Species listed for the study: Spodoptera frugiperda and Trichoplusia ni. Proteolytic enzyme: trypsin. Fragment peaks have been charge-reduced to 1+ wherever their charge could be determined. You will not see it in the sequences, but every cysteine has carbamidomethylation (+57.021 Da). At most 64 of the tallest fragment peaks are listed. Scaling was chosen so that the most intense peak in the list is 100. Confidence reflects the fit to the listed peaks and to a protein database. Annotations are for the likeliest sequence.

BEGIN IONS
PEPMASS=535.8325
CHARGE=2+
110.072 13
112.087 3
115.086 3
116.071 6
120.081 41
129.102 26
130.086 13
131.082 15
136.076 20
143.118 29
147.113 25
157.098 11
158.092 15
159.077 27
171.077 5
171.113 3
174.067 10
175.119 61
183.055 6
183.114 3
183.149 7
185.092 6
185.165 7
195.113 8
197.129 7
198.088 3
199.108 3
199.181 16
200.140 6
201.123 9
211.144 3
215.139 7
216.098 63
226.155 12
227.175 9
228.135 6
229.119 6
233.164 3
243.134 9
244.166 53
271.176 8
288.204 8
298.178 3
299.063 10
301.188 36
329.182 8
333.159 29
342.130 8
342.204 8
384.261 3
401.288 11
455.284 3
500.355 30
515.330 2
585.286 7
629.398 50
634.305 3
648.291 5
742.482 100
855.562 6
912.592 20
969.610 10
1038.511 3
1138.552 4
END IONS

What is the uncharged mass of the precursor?
Neutral mass = 2 × (m/z − 1.00728) = 1069.650 Da.

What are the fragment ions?
y(1) at 175.119; y(2) at 288.204; y(3) at 401.288; y(4) at 500.355; y(5) at 629.398; y(6) at 742.482; y(7) at 855.562; y(8) at 912.592; y(9) at 969.610; b(2) at 159.077; b(3) at 216.098; b(4) at 329.182; y(1)-NH3 at 158.092; y(2)-NH3 at 271.176; y(3)-NH3 at 384.261; b(3)-H2O at 198.088; a(2) at 131.082; a(4) at 301.188; int(GI-CO) at 143.118; int(GI) at 171.113; int(IL-CO) at 199.181; int(EV-CO) at 201.123; int(LE-CO) at 215.139; int(IL) at 227.175; int(GGI) at 228.135; int(EV) at 229.119; int(LE) at 243.134; int(LEV) at 342.204; int(ILEV) at 455.284; imm. R-NH3 at 112.087

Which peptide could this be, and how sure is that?
TGGILEVLLR
Estimated confidence: 99%

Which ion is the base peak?
The m/z 742.482 peak is y(6), meaning the last 6 residues (LEVLLR), charge 1+.

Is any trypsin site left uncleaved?
Missed sites: 0.

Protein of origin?
Importin-7 isoform X1 (LOC118279335, A0A9R0DII1, Spodoptera frugiperda), residues 297 to 306; it is shared, with other genes numbering 2.